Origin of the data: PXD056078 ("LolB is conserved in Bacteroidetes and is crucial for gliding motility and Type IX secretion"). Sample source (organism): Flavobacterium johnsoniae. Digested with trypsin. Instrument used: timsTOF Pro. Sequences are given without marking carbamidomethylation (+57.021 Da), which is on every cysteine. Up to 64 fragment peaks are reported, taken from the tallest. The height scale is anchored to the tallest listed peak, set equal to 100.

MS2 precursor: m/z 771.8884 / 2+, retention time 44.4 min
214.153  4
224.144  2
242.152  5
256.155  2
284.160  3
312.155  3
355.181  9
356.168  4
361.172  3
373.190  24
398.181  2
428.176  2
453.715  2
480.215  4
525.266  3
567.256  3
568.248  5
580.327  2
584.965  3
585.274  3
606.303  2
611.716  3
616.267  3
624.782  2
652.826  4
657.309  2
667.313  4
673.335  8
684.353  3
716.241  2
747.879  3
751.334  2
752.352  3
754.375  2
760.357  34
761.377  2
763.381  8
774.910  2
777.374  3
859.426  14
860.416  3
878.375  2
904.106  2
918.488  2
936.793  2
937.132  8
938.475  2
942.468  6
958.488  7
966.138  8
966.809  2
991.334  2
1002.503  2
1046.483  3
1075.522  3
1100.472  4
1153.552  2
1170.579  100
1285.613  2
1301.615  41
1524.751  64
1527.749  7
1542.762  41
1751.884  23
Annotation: 673.34: y5; 760.36: y6; 859.43: y7; 958.49: y8; 1170.58: y10; 1301.62: y11; 242.15: b2; 373.19: b3; 585.27: b5; 1153.55: y10-NH3; 355.18: b3-H2O; 356.17: b3-NH3; 567.26: b5-H2O; 568.25: b5-NH3; 667.31: b6-NH3; 214.15: a2; 763.38: precursor-NH3++; 1542.76: precursor; 312.16: internal PDV
Rank 1: QIMPDVVSSFTYR
Probability correct: 0.99
Calculated monoisotopic mass: 1541.7548 Da; Share of listed intensity explained: 60%; Precursor neutral mass: 1541.762 Da